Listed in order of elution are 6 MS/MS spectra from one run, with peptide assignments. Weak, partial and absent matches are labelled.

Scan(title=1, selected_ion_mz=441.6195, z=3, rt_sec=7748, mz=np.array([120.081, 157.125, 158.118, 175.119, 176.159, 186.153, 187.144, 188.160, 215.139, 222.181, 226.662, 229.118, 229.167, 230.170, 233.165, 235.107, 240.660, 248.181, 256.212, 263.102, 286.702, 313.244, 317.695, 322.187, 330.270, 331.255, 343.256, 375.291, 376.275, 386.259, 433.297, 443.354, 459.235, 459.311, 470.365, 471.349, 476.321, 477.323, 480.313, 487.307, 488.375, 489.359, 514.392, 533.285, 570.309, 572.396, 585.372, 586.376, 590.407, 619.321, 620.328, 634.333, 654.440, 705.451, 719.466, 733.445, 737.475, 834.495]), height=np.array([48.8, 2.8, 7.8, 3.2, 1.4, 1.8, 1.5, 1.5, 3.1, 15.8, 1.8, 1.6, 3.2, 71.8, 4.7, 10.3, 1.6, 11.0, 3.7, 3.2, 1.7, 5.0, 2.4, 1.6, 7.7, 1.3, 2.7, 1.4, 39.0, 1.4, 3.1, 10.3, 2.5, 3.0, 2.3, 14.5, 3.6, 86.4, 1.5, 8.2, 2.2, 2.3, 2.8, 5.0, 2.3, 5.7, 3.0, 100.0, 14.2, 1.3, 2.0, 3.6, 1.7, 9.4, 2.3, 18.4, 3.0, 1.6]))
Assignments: imm F (120.08); int LT-CO (187.14); int LT (215.14); int ID (229.12); intact tag (230.17); int DF-CO (235.11); int DF (263.10); y3-H2O²⁺ (286.70); a1 (330.27); y1 (376.28); a2 (443.35); y2-H2O (459.31); b2 (471.35); y2 (477.32); y3-H2O (572.40); b3 (586.38); y3 (590.41); a4 (705.45); y4-H2O (719.47); b4 (733.45); y4 (737.48); y5-H2O (834.50)
Top hit: K[TMT6plex]IDFLTK[TMT6plex] 0.80

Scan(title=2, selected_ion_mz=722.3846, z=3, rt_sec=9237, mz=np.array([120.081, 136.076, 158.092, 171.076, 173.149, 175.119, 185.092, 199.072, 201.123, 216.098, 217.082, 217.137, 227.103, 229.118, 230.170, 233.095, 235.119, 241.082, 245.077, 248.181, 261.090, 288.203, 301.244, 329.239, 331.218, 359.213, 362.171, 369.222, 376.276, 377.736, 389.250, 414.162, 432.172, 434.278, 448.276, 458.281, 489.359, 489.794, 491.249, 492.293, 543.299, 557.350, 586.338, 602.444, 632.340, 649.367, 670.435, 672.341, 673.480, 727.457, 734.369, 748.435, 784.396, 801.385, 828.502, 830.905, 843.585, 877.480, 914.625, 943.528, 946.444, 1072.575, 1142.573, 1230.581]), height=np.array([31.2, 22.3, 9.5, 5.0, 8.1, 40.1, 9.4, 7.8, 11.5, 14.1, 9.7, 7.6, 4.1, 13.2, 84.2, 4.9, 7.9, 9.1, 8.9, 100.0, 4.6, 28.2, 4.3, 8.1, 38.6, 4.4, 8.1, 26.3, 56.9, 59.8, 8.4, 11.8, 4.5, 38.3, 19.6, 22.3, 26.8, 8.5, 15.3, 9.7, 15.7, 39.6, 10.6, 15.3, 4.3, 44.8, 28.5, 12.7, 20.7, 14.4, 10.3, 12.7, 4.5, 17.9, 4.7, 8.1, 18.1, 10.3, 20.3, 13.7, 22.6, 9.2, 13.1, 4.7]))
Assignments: imm Y (136.08); y1-NH3 (158.09); y1 (175.12); intact tag (230.17); y2 (288.20); a1 (301.24); b1 (329.24); int PYT (362.17); y3 (389.25); b2 (458.28); b3 (557.35); y5-NH3 (632.34); y5 (649.37); b4 (670.44); b5 (727.46); y6 (748.44); b6 (828.50); y7 (877.48); b7 (943.53); b8 (1072.58)
Top hit: [TMT6plex]-VEVIGTDESQEVPYTIR via the M+1 peak 0.99
Formula: C92[13C]4H155N22[15N]O33
Share of listed intensity explained: 35%
Cleavages seen: 14 of 16
Source protein: Mucin-5AC (MUC5AC, P98088)

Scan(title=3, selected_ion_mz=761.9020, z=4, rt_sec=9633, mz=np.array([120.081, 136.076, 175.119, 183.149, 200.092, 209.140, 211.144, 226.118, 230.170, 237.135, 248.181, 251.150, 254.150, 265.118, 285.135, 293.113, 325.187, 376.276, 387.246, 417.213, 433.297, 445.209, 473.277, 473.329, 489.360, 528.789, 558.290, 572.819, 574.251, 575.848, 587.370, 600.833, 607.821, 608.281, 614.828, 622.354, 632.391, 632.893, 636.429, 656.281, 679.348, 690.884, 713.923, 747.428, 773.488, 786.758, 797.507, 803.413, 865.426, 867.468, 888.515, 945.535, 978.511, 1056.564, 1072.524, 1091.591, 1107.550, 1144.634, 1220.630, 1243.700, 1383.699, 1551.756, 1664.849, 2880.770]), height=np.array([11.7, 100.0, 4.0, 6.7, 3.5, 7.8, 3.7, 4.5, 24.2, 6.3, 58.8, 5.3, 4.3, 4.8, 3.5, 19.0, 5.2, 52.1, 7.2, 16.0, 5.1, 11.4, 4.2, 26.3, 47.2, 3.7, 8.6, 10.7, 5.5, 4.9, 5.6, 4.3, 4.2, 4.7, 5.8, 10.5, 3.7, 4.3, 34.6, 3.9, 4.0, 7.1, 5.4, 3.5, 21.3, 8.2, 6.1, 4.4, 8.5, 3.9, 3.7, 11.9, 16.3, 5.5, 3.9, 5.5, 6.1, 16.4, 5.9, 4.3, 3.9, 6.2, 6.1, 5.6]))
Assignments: imm F (120.08); imm Y (136.08); int HV-CO (209.14); intact tag (230.17); int HV (237.14); int LH (251.15); int YE-CO (265.12); int HF (285.14); int YE (293.11); y1 (376.28); y4²⁺ (387.25); y6²⁺ (473.28); y2 (489.36); y7-NH3²⁺ (528.79); y8²⁺ (572.82); y9²⁺ (622.35); y3 (636.43); y10²⁺ (690.88); y11²⁺ (747.43); y4 (773.49); b5-NH3 (803.41); y5 (888.52); y6 (945.54); y7-NH3 (1056.56); b8 (1091.59); y8 (1144.63); y9 (1243.70); b12 (1551.76); b13 (1664.85)
Top hit: [TMT6plex]-QGLYELSASN[Ammonia-loss]FELHVAQGDHFIK[TMT6plex] 0.55; [TMT6plex]-Q[Ammonia-loss]GLYELSASNFELHVAQGDHFIK[TMT6plex] 0.10

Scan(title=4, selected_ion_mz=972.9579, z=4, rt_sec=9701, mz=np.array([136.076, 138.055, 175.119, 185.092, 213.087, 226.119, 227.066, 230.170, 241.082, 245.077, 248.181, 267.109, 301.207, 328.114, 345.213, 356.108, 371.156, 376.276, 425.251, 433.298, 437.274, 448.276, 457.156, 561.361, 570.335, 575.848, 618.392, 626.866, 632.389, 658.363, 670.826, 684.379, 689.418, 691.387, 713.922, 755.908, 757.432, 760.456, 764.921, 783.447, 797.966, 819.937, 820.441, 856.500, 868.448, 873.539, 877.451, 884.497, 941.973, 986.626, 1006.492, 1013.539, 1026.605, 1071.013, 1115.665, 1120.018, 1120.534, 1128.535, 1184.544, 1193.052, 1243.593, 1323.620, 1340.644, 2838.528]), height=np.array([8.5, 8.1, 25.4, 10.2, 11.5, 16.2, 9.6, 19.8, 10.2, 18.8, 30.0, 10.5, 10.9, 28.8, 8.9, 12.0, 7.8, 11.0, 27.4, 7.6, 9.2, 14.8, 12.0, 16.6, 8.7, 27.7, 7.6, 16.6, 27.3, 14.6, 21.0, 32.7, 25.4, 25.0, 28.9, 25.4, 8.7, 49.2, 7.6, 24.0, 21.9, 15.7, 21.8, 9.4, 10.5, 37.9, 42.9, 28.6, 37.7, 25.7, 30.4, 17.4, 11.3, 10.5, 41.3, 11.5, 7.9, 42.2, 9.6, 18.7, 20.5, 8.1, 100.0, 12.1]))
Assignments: y1 (175.12); int PD-CO (185.09); int PD (213.09); int DE-H2O (227.07); intact tag (230.17); int DE (245.08); int EH (267.11); b1 (301.21); int PDD (328.11); b2 (448.28); int PDDE (457.16); b3 (561.36); y5-CH4SO (570.34); b9²⁺ (626.87); y6-CH4SO (684.38); b4 (689.42); b10²⁺ (691.39); b11²⁺ (755.91); b5 (760.46); y7-CH4SO (783.45); b12²⁺ (819.94); b12²⁺ M+1 (820.44); b13-H2O²⁺ (868.45); b6 (873.54); b13²⁺ (877.45); y8-CH4SO (884.50); b14²⁺ (941.97); b7 (986.63); b15²⁺ (1006.49); y9-CH4SO (1013.54); b16²⁺ (1071.01); b8 (1115.67); b17-NH3²⁺ (1120.02); b17²⁺ (1128.54); b18-NH3²⁺ (1184.54); b18²⁺ (1193.05); y11-CH4SO (1243.59); y12-CH4SO (1340.64)
Top hit: [TMT6plex]-AFLQAILEHEEQDEEEDEVPDDETVNQM[Oxidation]IAR via the M+1 peak 0.65; [TMT6plex]-AFLQAILEHEEENEEEDEVPDDETLN[Deamidated]QMIAR via the M+2 peak 0.10; [TMT6plex]-AFLQAILEHEEENEEEDEVPDDETLNQMIAR via the M+3 peak 0.05; [TMT6plex]-AFLQAILEHEEENEEEDEVPDDETLNQ[Deamidated]MIAR via the M+2 peak 0.05

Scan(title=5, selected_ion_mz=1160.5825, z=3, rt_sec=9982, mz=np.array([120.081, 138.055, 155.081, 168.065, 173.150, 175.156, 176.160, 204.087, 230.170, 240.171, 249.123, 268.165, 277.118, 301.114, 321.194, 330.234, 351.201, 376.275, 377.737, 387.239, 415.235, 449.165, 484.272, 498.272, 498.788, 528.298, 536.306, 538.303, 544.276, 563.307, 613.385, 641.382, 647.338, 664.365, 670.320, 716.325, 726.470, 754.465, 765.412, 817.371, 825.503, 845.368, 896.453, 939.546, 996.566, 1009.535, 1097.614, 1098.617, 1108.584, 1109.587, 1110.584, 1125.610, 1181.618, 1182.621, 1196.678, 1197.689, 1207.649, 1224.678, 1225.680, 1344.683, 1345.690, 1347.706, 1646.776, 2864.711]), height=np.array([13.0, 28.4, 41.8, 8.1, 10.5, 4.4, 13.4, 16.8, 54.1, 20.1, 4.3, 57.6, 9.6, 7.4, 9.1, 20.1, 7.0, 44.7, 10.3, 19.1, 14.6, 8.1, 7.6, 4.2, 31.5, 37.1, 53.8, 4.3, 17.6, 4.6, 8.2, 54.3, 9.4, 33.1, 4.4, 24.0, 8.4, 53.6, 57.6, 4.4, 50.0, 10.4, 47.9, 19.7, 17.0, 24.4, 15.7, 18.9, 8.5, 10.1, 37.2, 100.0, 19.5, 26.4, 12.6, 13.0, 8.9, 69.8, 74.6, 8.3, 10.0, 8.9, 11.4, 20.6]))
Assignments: imm F (120.08); intact tag (230.17); int PGL (268.17); int NGE (301.11); y1 (376.28); int PGLF (415.24); int FEGD (449.17); b3-CH4SO (528.30); y2 (536.31); int PGLFE (544.28); b4-CH4SO (641.38); y3-NH3 (647.34); y3 (664.37); b5-CH4SO (754.47); y4 (765.41); b6-CH4SO (825.50); y5 (896.45); b7-CH4SO (939.55); b8-CH4SO (996.57); y6 (1009.54); y7 (1110.58); b9-CH4SO (1125.61); y8 (1181.62); y8 M+1 (1182.62); b10-CH4SO (1224.68); b10-CH4SO M+1 (1225.68); y9 (1344.68); y9 M+1 (1345.69)
Top hit: [TMT6plex]-M[Oxidation]NTLLANGEVPGLFEGDEYATLMTQC[Carbamidomethyl]K[TMT6plex] via the M+3 peak 0.45; [TMT6plex]-MNTLLANGEVP[Oxidation]GLFEGDEYATLMTQC[Carbamidomethyl]K[TMT6plex] via the M+3 peak 0.35; [TMT6plex]-M[Oxidation]NTLLAN[Deamidated]GEVPGLFEGDEYATLMTQC[Carbamidomethyl]K[TMT6plex] via the M+2 peak 0.05
Source protein: Cytoplasmic dynein 1 heavy chain 1 (DYNC1H1, Q14204)

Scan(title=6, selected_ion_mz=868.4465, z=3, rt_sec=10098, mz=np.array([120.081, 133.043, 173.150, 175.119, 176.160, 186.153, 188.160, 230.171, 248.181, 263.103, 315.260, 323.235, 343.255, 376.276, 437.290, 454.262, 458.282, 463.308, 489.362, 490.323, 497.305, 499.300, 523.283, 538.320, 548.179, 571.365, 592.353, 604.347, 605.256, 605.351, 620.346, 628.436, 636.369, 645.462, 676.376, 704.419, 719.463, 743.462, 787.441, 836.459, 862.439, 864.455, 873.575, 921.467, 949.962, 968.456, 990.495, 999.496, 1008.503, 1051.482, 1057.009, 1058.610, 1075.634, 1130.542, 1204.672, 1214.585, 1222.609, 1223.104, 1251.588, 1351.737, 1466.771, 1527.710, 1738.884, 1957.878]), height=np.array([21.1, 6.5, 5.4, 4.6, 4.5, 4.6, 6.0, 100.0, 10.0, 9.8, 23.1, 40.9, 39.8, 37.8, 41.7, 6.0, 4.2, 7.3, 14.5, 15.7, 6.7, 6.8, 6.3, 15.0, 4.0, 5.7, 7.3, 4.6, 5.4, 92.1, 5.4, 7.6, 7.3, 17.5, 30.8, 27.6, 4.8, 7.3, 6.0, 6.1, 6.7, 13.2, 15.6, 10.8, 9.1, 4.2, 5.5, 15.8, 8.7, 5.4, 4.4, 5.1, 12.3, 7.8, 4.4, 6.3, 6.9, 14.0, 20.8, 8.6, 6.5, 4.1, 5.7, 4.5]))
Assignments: imm F (120.08); imm C(cam) (133.04); intact tag (230.17); int FD (263.10); a1 (315.26); y3²⁺ (323.24); b1 (343.26); y1 (376.28); y5²⁺ (437.29); y2 (489.36); b2 (490.32); y7²⁺ (538.32); b3 (605.35); y3-NH3 (628.44); y3 (645.46); y9²⁺ (676.38); b4 (704.42); y4-NH3 (743.46); a5 (836.46); precursor-NH3³⁺ (862.44); b5 (864.46); y5 (873.58); b6 (921.47); y14²⁺ (949.96); b7-H2O (990.50); y15²⁺ (999.50); b7 (1008.50); y16²⁺ (1057.01); y7-NH3 (1058.61); y7 (1075.63); y17²⁺ (1130.54); y8 (1204.67); b9 (1251.59); y9 (1351.74); y10 (1466.77); b11 (1527.71); y13 (1738.88); b15 (1957.88)
Top hit: [TMT6plex]-LFDVC[Carbamidomethyl]GSQDFESDLDRLK[TMT6plex] via the M+1 peak 0.99
Formula: C108[13C]8H182N26[15N]2O37S
Share of listed intensity explained: 82%
Cleavages seen: 15 of 17
Source protein: DNA repair protein RAD50 (RAD50, Q92878)

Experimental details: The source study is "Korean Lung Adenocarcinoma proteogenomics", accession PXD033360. Origin (species): Homo sapiens. The sample: material: lung tissue; clinical group: never-smoker lung adenocarcinoma without EGFR or ALK alteration; extract: tryptic peptides, high-pH reversed-phase fraction, global proteome; fraction: 17. The peptides come from proteins digested with trypsin. The measurements used Q Exactive as the mass spectrometer and HCD for fragmentation.